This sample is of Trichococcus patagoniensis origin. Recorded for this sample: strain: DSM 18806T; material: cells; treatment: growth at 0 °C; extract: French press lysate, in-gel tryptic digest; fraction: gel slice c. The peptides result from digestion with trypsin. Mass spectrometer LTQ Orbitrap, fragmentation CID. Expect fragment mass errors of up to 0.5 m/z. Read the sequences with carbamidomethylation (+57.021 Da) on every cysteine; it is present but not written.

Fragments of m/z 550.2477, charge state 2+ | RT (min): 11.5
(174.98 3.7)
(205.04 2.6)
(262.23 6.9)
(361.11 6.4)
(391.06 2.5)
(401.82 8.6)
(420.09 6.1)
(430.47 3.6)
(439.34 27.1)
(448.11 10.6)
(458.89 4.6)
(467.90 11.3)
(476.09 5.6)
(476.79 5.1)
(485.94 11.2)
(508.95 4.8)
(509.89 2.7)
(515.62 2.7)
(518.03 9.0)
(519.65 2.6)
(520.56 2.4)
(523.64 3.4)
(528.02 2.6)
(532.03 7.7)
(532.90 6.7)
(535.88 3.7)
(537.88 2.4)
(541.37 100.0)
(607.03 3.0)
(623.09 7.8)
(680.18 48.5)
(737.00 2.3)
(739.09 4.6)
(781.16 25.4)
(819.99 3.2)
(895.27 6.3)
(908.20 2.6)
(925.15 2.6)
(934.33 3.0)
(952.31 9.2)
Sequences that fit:
#1 FGNTGM(+15.99)DVSR (prob. 0.99)
Elemental formula: C44H70N14O17S
Monoisotopic mass: 1098.4764 Da
Precursor error: +4.0 ppm
Cleavages seen: 8 of 9
Order not shown by the fragments: V8-S9
What each peak is: y1 at 174.98, y3 at 361.11, y4 at 476.09, y5 at 623.09, y6 at 680.18, y7 at 781.16, y7^2 at 391.06, y8 at 895.27, y8^2 at 448.11, y9 at 952.31, y9^2 at 476.79, b2 at 205.04, b4 at 420.09, b7 at 739.09, b9 at 925.15, y8-18^2 at 439.34, y9-18 at 934.33, b6-17 at 607.03, b9-17 at 908.20, precursor-18^2 at 541.37